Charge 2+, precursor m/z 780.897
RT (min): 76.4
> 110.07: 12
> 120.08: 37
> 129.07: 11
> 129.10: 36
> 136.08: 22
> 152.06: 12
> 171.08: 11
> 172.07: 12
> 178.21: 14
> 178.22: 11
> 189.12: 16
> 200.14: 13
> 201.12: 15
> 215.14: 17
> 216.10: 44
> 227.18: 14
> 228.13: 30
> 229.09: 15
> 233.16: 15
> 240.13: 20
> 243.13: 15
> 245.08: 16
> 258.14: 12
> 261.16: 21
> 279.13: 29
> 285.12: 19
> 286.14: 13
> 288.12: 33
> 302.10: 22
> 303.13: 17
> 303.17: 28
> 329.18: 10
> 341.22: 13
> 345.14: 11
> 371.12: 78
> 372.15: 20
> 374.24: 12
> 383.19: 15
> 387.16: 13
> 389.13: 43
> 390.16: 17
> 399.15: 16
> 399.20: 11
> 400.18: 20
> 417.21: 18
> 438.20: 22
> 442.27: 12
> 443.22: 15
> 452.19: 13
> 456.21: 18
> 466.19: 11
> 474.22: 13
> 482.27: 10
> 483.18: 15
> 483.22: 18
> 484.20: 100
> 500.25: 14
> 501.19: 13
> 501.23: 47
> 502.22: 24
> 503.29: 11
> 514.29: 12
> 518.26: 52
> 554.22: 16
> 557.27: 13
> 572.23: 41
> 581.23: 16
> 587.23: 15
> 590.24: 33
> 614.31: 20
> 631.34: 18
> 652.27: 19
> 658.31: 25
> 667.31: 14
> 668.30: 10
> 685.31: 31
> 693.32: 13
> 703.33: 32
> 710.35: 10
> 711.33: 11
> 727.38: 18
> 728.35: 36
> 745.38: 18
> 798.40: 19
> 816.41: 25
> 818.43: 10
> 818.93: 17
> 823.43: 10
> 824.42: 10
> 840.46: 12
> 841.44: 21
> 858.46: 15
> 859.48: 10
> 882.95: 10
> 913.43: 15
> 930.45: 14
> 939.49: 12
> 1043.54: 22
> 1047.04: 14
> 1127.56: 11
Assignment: SSQSEALLNITNNGI - almost certain
Modifications: none
Molecular formula: C64H109N19O26
Monoisotopic mass: 1559.7791 Da
Backbone bonds with an ion: 10 of 14
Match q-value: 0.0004
Source protein: Short/branched chain specific acyl-CoA dehydrogenase, mitochondrial (ACADSB, P45954)
Position in protein: 35-49
Species: Homo sapiens
Precursor neutral mass: 1559.779 Da
Stretches of unproven order: S1-Q3, E5-A6, G14-I15
Explained peaks: 189.12 -> y2 | 285.12 -> b3-H2O | 286.14 -> y3-NH3 | 288.12 -> SEA internal | 303.13 -> b3 | 303.17 -> y3 | 329.18 -> NIT internal | 341.22 -> LLN internal | 345.14 -> QSE internal | 372.15 -> b4-H2O | 387.16 -> TNNG internal | 390.16 -> b4 | 399.20 -> y4-H2O | 400.18 -> y4-NH3 | 417.21 -> y4 | 442.27 -> LNIT internal | 443.22 -> NITN internal | 500.25 -> y5-H2O | 501.19 -> b5-H2O | 501.23 -> y5-NH3 | 518.26 -> y5 | 572.23 -> b6-H2O | 590.24 -> b6 | 614.31 -> y6-NH3 | 631.34 -> y6 | 685.31 -> b7-H2O | 703.33 -> b7 | 727.38 -> y7-H2O | 728.35 -> y7-NH3 | 745.38 -> y7 | 798.40 -> b8-H2O | 816.41 -> b8 | 840.46 -> y8-H2O | 841.44 -> y8-NH3 | 858.46 -> y8 | 913.43 -> b9-NH3 | 930.45 -> b9 | 1043.54 -> b10 | 1127.56 -> b11-NH3

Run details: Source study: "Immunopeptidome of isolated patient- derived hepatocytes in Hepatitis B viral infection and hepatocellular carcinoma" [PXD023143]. The biological material was derived from Homo sapiens. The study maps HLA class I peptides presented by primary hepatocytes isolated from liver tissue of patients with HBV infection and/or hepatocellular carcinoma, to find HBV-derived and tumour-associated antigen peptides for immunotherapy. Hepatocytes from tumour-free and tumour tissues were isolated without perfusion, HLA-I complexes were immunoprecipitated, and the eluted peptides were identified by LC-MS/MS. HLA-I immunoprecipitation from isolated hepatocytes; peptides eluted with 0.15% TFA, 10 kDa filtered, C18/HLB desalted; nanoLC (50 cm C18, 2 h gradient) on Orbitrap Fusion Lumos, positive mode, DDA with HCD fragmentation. Recorded for this sample: extract: HLA-I bound peptides (immunoprecipitation). Enzyme: none (no digestion step). Spectra were acquired by HCD fragmentation; the instrument was Orbitrap Fusion Lumos.